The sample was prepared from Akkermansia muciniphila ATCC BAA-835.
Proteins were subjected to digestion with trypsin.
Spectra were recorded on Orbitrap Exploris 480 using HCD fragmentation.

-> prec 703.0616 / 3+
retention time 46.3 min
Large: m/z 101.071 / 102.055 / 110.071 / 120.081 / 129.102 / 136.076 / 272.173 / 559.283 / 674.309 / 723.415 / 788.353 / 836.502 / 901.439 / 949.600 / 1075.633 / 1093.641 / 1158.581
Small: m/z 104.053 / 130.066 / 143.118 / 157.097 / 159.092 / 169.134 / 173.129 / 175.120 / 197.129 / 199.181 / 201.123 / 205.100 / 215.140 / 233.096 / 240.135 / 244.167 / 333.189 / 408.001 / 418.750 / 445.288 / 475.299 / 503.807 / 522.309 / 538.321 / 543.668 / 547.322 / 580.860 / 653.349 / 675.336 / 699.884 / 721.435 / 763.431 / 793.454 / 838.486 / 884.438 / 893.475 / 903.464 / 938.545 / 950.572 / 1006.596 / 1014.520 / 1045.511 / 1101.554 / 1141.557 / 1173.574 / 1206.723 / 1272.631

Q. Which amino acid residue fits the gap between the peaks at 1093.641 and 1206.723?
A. It works out to 113.082, which fits leucine or isoleucine (L/I) (residue mass 113.084).

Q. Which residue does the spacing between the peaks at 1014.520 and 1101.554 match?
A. The spacing of 87.034 matches serine (S), whose residue mass is 87.032.

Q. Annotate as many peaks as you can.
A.
y1: 175.120
y3: 333.189
y5: 559.283
y6: 674.309
y7: 788.353
y8: 901.439
y9: 1014.520
y10: 1101.554
y11: 1158.581
b7: 723.415
b8: 836.502
b8 2+: 418.750
b9 2+: 475.299
b10: 1006.596
b10 2+: 503.807
b11: 1093.641
b11 2+: 547.322
b12: 1206.723
y11-NH3: 1141.557
b11-H2O: 1075.633
b11-H2O 2+: 538.321
int PV-CO: 169.134
int SI-CO: 173.129
int PV: 197.129
int SI: 201.123
immonium E: 102.055

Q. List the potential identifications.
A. AARPVLDLLGSILNDPESAR (prob. 0.90)

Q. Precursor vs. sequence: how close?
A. The calculated value is m/z 703.0550, and the resulting error is +9.3 ppm.

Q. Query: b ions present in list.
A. b7, b8, b9, b10, b11 and b12.

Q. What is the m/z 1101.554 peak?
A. Identity of m/z 1101.554: y10 - the last 10 residues (SILNDPESAR), charge 1+.